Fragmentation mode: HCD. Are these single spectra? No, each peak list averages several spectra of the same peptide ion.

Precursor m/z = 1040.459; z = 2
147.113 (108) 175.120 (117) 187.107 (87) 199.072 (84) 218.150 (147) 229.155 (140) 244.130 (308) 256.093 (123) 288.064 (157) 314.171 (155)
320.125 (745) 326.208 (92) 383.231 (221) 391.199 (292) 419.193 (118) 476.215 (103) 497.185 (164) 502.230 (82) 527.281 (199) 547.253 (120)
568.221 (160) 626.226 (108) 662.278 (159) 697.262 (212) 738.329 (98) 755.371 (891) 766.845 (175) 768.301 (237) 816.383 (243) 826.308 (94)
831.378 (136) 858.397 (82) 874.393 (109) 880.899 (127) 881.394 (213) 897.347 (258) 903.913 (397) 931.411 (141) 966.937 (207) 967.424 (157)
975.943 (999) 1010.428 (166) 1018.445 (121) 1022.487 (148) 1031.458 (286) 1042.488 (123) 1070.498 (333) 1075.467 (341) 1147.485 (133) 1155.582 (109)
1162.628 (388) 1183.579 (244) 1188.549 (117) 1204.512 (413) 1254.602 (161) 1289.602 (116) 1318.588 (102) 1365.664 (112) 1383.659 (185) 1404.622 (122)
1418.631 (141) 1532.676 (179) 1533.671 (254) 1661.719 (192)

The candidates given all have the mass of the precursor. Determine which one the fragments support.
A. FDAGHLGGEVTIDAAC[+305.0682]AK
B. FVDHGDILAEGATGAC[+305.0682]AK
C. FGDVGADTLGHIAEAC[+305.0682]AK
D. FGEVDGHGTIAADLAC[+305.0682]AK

C
Series b and y, matched ions: 9 for A, 7 for B, 24 for C and 11 for D.

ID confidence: high
Peak annotations:
ion	m/z
y1	147.113
y2	218.150
y3	626.226
y4	697.262
y5	826.308
y6	897.347
y7	1010.428
y8	1147.485
y9	1204.512
y11	1418.631
y12	1533.671
y14	1661.719
y14^2	831.378
y15^2	880.899
y17^2	966.937
b3	320.125
b4	419.193
b5	476.215
b6	547.253
b7	662.278
b11	1070.498
b12	1183.579
b13	1254.602
b14	1383.659
b9-H2O	858.397
b14-H2O	1365.664
a4	391.199
a11	1042.488
a12	1155.582
prec-H2O^2	1031.458
int IAE	314.171
y15^2 isotope	881.394
y17^2 isotope	967.424